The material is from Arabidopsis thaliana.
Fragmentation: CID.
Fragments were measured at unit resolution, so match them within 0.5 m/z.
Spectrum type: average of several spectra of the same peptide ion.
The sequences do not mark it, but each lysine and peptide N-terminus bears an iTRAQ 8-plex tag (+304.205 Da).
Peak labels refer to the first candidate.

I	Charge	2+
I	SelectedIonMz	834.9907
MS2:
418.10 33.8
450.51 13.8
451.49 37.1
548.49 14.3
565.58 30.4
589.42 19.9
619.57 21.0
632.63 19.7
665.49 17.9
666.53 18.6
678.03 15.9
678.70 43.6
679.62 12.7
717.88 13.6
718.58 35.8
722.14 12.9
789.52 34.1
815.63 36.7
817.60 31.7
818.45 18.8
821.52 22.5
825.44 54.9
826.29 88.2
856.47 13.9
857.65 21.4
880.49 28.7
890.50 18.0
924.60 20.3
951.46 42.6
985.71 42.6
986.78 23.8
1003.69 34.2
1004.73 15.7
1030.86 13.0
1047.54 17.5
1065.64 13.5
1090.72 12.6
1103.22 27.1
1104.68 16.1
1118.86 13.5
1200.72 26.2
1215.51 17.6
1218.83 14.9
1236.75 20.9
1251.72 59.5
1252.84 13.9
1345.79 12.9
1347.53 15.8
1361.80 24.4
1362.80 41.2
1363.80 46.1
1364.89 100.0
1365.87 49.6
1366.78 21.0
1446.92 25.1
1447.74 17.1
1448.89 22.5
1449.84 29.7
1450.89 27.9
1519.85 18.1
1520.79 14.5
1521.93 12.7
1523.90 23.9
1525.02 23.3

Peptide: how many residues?
It has 10 residues.

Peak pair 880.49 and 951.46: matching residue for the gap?
Gap 70.97: alanine (A), residue mass 71.04.

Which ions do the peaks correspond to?
418.10 is b1; 451.49 is y1; 589.42 is b3; 666.53 is y3; 718.58 is b4; 789.52 is b5; 826.29 is parent-H2O^2; 880.49 is y5; 890.50 is b6; 951.46 is y6; 985.71 is b7-H2O; 986.78 is b7-H2O M+1; 1003.69 is b7; 1004.73 is b7 M+1; 1090.72 is b8; 1200.72 is b9-H2O; 1218.83 is b9; 1251.72 is y9; 1252.84 is y9 M+1

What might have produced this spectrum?
#1 LGNEATISQK (near certain)

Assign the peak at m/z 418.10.
The identity of the m/z 418.10 peak is b1: the first residue (L), charge 1+.